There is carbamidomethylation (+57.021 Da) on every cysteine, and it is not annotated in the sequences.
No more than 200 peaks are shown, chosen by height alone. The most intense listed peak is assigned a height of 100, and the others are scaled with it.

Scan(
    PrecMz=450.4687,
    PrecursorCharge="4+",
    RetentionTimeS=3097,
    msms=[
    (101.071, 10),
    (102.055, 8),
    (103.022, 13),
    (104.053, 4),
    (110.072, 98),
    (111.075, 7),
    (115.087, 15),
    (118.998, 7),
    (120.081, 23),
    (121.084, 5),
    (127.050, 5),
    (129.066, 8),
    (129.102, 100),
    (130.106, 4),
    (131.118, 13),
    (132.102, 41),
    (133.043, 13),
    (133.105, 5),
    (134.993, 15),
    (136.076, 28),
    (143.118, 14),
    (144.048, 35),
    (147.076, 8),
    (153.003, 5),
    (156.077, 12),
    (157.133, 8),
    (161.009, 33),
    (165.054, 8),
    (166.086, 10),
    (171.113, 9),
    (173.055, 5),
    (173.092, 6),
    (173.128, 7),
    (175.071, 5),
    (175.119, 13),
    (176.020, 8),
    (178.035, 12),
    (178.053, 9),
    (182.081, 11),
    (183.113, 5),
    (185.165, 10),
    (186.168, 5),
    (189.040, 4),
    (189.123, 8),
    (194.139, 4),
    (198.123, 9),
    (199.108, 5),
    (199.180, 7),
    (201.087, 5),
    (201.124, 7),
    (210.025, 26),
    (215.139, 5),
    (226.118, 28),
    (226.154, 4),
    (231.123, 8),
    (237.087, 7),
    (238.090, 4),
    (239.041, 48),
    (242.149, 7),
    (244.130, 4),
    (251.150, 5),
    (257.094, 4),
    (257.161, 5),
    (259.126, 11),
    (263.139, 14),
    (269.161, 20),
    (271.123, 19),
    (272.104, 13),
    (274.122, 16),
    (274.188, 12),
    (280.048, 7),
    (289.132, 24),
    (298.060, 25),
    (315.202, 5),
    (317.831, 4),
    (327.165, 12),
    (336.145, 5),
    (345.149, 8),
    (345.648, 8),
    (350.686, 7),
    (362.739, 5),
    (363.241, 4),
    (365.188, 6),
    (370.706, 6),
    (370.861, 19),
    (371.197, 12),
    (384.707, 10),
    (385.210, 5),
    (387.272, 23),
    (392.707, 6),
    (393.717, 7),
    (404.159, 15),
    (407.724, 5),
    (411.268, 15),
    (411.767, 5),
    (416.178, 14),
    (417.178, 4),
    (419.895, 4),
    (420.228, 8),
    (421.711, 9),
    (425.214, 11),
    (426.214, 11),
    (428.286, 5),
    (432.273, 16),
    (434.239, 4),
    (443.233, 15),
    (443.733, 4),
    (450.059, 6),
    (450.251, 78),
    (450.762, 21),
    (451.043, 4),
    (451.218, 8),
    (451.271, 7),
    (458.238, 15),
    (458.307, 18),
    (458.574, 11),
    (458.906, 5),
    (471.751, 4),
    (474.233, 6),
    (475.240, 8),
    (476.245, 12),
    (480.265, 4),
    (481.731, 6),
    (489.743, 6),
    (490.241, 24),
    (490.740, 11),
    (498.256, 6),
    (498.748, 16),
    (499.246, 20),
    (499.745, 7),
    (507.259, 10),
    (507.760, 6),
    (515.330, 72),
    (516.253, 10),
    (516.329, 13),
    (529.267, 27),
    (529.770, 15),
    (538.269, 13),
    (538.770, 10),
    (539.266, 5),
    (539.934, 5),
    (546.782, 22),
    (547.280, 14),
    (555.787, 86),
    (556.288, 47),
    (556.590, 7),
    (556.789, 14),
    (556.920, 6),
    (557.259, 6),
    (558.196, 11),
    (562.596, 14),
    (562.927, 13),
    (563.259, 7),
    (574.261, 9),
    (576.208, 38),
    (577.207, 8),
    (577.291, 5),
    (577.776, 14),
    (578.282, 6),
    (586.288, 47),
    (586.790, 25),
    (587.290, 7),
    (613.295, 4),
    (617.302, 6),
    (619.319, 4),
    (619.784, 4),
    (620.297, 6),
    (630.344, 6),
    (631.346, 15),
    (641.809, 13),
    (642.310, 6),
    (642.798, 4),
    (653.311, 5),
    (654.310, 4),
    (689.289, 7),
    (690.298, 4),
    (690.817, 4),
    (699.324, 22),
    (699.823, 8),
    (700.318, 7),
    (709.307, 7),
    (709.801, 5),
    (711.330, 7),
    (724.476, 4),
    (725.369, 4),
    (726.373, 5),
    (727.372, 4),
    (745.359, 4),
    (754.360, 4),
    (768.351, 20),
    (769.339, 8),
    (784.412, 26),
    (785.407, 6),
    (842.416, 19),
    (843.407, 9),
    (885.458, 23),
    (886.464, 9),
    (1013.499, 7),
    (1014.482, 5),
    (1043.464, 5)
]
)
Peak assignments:
132.10,y1 +L
269.16,y2 +H
784.41,y6
392.71,y6^2
885.46,y7 +T
443.23,y7^2
507.26,y8^2 +Q
555.79,y9^2 +P
370.86,y9^3
613.30,y10^2 +D
641.81,y11^2 +G
699.32,y12^2 +N[+0.9840]
562.60,y14^3 +CK
274.12,b2 +LC
259.13,b4^2 +KN[+0.9840]
574.26,b5 +G
689.29,b6 +D
345.15,b6^2
556.59,b14^3
251.15,y2-H2O
498.26,y8-H2O^2
498.75,y8-NH3^2
546.78,y9-H2O^2
690.82,y12-NH3^2
754.36,y13-H2O^2
336.15,b6-H2O^2
327.17,int PQT
404.16,int CKN[+0.9840]
416.18,int KN[+0.9840]GD
516.25,int PRFD
653.31,int PRFDH
101.07,imm(Q)
110.07,imm(H)
120.08,imm(F)
133.04,imm(C(cam))
111.08,imm(H)+i
121.08,imm(F)+i
133.11,y1+i
371.20,y9^3+i
417.18,int KN[+0.9840]GD+i
443.73,y7^2+i
499.25,y8-NH3^2+i
499.75,y8-NH3^2+2i
507.76,y8^2+i
547.28,y9-H2O^2+i
556.29,y9^2+i
556.79,y9^2+2i
556.92,b14^3+i
557.26,b14^3+2i
562.93,y14^3+i
563.26,y14^3+2i
642.31,y11^2+i
654.31,int PRFDH+i
690.30,b6+i
699.82,y12^2+i
700.32,y12^2+2i
886.46,y7+i
Best candidate: LCKN[+0.9840]GDPQTPRFDHL
ID confidence: secure
Elemental formula: C77H119N23O25S; Calculated monoisotopic mass: 1797.8468 Da; Precursor mass error: -0.6 ppm; Share of listed intensity explained: 33%; Species: Homo sapiens; Measured neutral mass: 1797.846 Da; Residues whose order the peaks leave open: P10-D13

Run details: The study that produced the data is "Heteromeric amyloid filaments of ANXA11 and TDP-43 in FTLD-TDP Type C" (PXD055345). Sample from Homo sapiens. Conditions of this sample: material: prefrontal cortex, sarkosyl-insoluble filament extract; clinical group: FTLD-TDP type C; extract: sarkosyl-insoluble, chymotrypsin digest; fraction: 3. Digestion was done with chymotrypsin. Spectra were recorded on Q Exactive Plus using HCD fragmentation.